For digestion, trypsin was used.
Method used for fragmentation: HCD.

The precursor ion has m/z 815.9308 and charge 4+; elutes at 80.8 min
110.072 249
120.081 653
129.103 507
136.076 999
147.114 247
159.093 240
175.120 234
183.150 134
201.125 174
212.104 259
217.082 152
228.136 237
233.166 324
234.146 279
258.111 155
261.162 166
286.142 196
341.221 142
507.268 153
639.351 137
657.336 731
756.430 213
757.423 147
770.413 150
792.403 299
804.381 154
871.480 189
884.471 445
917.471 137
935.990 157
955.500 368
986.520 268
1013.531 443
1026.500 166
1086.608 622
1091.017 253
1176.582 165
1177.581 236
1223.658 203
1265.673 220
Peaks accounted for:
y1 147.114
y2 234.146
y10 1086.608
y11 1223.658
y15++ 871.480
y16++ 935.990
y17++ 986.520
b7 756.430
b8 884.471
b9 1013.531
b9++ 507.268
b10 1176.582
y1-H2O 129.103
b6-H2O 639.351
SI internal 201.125
VQ internal 228.136
QE internal 258.111
imm. H 110.072
imm. Y 136.076
Call: KVVDQSVQEYLTEYLELHPDVLDSILSK
P(correct): 90%
Other contenders: -
PTMs: none
Chemical formula: C147H234N34O49
Theoretical neutral mass: 3259.6864 Da
Explained intensity: 52%
Bond coverage: 11 of 27
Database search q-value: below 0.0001
Precursor neutral mass: 3259.694 Da
Likely co-fragmented peptide: LGDIEEFILM[+15.9949]PNVANLPNVGDR [z=3] - y1 175.120, b3 286.142, y6 657.336, y7 770.413, b7 804.381, y9 955.500, b10 1177.581